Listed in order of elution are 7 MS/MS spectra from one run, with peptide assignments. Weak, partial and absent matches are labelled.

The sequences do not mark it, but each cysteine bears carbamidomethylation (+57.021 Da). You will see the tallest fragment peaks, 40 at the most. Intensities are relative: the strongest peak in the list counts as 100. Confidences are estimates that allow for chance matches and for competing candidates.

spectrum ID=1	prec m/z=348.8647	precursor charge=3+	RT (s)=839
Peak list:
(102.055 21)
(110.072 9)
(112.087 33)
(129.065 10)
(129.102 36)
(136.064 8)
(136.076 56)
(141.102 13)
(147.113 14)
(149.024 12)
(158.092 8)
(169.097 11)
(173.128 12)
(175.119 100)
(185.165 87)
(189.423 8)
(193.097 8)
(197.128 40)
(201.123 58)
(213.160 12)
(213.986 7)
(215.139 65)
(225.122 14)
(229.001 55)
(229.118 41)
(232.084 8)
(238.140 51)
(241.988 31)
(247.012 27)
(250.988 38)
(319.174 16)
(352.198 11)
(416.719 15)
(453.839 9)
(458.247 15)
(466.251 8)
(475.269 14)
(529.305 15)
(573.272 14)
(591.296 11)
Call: IVEIDSGRR, 0.90
Calculated monoisotopic mass: 1043.5724 Da; Bond coverage: 5 of 8; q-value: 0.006; Observed mass: 1043.572 Da
Identified fragments:
imm E 102.055
imm R-NH3 112.087
y1-NH3 158.092
y1 175.119
a2 185.165
b2 213.160
y4^2 238.140
y6^2 352.198
y7^2 416.719
y4-NH3 458.247
y8^2 466.251
y4 475.269
y5-NH3 573.272

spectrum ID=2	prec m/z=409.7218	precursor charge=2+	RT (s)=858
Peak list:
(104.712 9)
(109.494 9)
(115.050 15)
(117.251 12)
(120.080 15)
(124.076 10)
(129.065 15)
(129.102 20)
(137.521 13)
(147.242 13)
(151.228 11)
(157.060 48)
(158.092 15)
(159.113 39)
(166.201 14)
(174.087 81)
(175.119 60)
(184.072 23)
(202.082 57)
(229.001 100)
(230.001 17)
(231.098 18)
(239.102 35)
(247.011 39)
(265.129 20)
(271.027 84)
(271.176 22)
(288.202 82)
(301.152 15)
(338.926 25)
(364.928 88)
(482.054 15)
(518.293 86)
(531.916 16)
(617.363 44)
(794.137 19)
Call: NSVTELR, 0.45
Observed mass: 817.429 Da
Identified fragments:
y1-NH3 158.092
a2 174.087
y1 175.119
b2-H2O 184.072
b2 202.082
int(TE) 231.098
y2-NH3 271.176
y2 288.202
b3 301.152
y4 518.293
y5 617.363

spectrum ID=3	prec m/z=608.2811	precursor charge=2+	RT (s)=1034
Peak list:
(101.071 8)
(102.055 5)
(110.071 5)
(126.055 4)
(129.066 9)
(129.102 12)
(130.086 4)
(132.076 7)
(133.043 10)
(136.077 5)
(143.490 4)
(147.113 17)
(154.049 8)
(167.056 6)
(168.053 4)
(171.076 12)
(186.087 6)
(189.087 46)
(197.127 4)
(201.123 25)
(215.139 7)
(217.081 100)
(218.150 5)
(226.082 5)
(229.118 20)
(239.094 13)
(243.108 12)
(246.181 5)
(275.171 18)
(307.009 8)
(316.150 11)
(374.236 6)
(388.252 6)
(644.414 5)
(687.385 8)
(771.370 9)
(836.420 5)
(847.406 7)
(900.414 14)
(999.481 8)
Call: SEVESM[+15.9949]YQVK, 0.99
Calculated monoisotopic mass: 1214.5489 Da; Bond coverage: 6 of 9; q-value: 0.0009; Protein's organism: Xenopus laevis; Observed mass: 1214.548 Da
Identified fragments:
imm Q 101.071
imm E 102.055
y1-H2O 129.102
y1-NH3 130.086
imm Y 136.077
y1 147.113
a2 189.087
int(EV-CO) 201.123
b2 217.081
int(EV) 229.118
y2 246.181
b3 316.150
y3 374.236
y6 771.370
y7-CH4SO 836.420
y7 900.414
y8 999.481

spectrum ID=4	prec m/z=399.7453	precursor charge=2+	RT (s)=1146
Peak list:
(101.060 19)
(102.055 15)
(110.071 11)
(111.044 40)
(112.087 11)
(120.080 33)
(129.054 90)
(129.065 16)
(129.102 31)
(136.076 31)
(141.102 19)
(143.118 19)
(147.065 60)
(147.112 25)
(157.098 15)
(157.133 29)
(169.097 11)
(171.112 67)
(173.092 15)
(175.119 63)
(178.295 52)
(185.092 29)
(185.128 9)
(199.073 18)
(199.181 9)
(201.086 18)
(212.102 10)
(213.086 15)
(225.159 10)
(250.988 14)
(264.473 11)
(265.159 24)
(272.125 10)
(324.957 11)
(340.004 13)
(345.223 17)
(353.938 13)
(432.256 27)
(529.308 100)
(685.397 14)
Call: LGVPSIGR, 0.90
Calculated monoisotopic mass: 797.4759 Da; Bond coverage: 6 of 7; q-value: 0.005; Observed mass: 797.476 Da
Identified fragments:
imm R-NH3 112.087
a2 143.118
b2 171.112
y1 175.119
y5^2 265.159
y3 345.223
y4 432.256
y5 529.308
y7 685.397

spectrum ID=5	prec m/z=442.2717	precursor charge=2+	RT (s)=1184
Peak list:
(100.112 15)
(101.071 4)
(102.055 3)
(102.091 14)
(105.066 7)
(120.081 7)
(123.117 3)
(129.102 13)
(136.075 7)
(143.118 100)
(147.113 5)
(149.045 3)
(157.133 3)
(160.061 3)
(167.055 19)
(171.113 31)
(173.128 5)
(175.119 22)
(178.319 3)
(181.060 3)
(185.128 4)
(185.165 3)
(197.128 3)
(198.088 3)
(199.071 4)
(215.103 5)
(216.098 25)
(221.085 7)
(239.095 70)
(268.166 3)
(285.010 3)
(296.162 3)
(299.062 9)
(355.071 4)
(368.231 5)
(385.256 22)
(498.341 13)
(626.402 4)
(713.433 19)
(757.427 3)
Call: GISQLPLR, 0.90
Calculated monoisotopic mass: 882.5287 Da; Bond coverage: 5 of 7; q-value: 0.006; Observed mass: 882.529 Da
Identified fragments:
imm Q 101.071
a2 143.118
b2 171.113
y1 175.119
int(SQ-H2O) 198.088
int(SQ) 216.098
y3-NH3 368.231
y3 385.256
y4 498.341
y5 626.402
y6 713.433

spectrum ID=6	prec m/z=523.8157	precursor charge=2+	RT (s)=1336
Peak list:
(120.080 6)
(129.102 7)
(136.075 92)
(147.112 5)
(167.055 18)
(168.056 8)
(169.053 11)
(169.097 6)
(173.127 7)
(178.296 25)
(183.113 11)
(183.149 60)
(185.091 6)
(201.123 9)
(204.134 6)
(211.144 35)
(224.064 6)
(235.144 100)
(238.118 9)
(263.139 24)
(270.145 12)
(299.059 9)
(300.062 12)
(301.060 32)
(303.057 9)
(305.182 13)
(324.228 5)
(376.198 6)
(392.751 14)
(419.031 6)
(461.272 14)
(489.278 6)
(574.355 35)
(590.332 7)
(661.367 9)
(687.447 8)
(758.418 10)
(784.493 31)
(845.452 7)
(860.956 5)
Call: VYPILGVTGK, 0.99
Calculated monoisotopic mass: 1045.6172 Da; Bond coverage: 7 of 9; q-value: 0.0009; Observed mass: 1045.617 Da
Identified fragments:
y1-H2O 129.102
imm Y 136.075
y1 147.112
int(VT-CO) 173.127
int(VT-H2O) 183.113
int(PI-CO) 183.149
int(VT) 201.123
y2 204.134
int(PI) 211.144
a2 235.144
b2 263.139
y3 305.182
int(PIL) 324.228
y8^2 392.751
y5 461.272
y6 574.355
y7 687.447
y8 784.493

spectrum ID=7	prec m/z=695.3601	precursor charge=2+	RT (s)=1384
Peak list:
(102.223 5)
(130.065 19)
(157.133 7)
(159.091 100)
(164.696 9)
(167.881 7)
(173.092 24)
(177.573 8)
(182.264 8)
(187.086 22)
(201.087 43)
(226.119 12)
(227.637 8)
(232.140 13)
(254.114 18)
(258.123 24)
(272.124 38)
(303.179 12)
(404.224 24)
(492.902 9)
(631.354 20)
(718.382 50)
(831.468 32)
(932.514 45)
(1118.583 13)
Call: EAAWTLSNITAGR, 0.99
Calculated monoisotopic mass: 1388.7048 Da; Bond coverage: 9 of 12; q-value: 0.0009; Observed mass: 1388.706 Da
Identified fragments:
imm W 159.091
a2 173.092
b2 201.087
y2 232.140
b3-H2O 254.114
int(AW) 258.123
b3 272.124
y3 303.179
y4 404.224
y6 631.354
y7 718.382
y8 831.468
y9 932.514
y10 1118.583

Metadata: Sample organism: Xenopus laevis. Replicating chromatin from Xenopus laevis egg extract was isolated in mid S-phase to test the role of DONSON in DNA replication. Extract was immunodepleted with control IgG or DONSON antibodies, and the chromatin proteome was analysed by mass spectrometry after gel fractionation. Experimental condition: material: egg extract replicating chromatin; fraction: band 08. Enzyme: trypsin. MS used: Orbitrap Fusion Lumos.